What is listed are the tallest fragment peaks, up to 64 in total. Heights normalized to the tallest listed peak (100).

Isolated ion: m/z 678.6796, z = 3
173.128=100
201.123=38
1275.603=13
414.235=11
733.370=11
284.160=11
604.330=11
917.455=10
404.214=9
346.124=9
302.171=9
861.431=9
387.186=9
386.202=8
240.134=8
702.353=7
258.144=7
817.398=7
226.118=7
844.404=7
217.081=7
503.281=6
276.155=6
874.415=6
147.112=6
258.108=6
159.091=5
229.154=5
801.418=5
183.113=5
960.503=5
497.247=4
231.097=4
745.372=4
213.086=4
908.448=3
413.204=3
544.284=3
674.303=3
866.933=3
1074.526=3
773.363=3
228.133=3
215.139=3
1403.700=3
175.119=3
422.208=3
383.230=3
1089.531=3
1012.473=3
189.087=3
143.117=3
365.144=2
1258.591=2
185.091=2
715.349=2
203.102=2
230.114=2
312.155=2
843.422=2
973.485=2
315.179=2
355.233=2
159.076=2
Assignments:
147.112  y1 +K
276.155  y2 +E
404.214  y3 +Q
503.281  y4 +V
604.330  y5 +T
733.370  y6 +E
861.431  y7 +Q
960.503  y8 +V
1089.531  y9 +E
1275.603  y11 +GE
1403.700  y12 +K
702.353  y12^2
817.398  y14^2 +TE
866.933  y15^2 +V
917.455  y16^2 +T
201.123  b2 +TV
302.171  b3 +T
1074.526  b10
258.144  y2-H2O
386.202  y3-H2O
387.186  y3-NH3
843.422  y7-H2O
844.404  y7-NH3
908.448  y16-H2O^2
183.113  b2-H2O
284.160  b3-H2O
383.230  b4-H2O
173.128  a2
203.102  TE-CO internal
213.086  TE-H2O internal
228.133  VQ internal
230.114  QE-CO internal
231.097  TE internal
258.108  QE internal
Candidates, best first:
1. TVTVTEKGEEVQETVQEK (confident)
PTMs: none
Theoretical neutral mass: 2033.0164 Da
Precursor mass error: +0.3 ppm
Backbone bonds with an ion: 14 of 17
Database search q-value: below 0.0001
Protein match: Neurofilament medium chain a (nefma, F1QCR7)
Location: 815-832
Organism: Danio rerio
Precursor neutral mass: 2033.017 Da

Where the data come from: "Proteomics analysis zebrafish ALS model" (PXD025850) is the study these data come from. The origin of the sample is Danio rerio. Conditions of this sample: material: whole larvae; time: 6 days post fertilization. The sample was digested using trypsin. Spectra were acquired on Q Exactive.